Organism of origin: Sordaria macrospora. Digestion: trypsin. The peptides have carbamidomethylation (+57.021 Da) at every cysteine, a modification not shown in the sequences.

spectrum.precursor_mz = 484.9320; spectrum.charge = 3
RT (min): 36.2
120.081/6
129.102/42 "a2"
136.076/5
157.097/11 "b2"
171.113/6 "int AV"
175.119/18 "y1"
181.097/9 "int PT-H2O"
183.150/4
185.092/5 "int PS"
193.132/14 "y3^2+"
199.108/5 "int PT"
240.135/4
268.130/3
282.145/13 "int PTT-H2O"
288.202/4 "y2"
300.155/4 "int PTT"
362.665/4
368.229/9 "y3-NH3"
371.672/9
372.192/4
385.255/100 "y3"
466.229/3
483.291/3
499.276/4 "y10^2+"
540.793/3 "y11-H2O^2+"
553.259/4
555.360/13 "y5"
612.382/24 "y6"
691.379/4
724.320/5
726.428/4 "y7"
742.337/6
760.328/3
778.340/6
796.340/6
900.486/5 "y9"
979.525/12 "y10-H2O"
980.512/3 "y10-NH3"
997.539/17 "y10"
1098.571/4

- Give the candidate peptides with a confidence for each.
  #1 GVPTTPSSNGAVPLR [99%]

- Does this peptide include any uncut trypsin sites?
  Count: 0.

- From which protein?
  tyrosinase (SMACR_01459, A0A8S8ZTB1), residues 84 to 98.